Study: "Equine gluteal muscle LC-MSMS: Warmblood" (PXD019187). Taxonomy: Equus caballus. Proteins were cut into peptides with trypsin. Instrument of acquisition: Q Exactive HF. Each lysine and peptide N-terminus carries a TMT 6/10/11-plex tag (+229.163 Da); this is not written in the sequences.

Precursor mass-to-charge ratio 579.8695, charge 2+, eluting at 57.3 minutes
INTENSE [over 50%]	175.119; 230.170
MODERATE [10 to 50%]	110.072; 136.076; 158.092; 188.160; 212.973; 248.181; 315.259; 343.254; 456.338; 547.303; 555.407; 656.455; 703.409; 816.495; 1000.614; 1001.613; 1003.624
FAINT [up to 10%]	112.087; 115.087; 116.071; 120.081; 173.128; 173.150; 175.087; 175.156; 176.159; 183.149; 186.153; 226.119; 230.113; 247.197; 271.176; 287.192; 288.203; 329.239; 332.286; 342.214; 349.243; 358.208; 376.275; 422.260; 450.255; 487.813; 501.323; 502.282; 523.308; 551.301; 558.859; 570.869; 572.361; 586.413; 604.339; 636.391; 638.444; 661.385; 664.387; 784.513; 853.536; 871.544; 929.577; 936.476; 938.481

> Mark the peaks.
  112.087 imm(R-NH3)
  158.092 y1-NH3+
  175.119 y1+
  230.170 tag ion
  271.176 y2-NH3+
  288.203 y2+
  315.259 a1+
  343.254 b1+
  358.208 y3-NH3+
  456.338 b2+
  555.407 b3+
  570.869 p-H2O++
  604.339 y5+
  638.444 b4-H2O+
  656.455 b4+
  703.409 y6+
  784.513 b5+
  816.495 y7+
  853.536 b6-H2O+
  871.544 b6+

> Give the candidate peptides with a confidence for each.
LLVTQSIR (confident, 99%)

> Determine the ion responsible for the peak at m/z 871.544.
m/z 871.544, ion b6+, the first 6 residues (LLVTQS), charge 1+.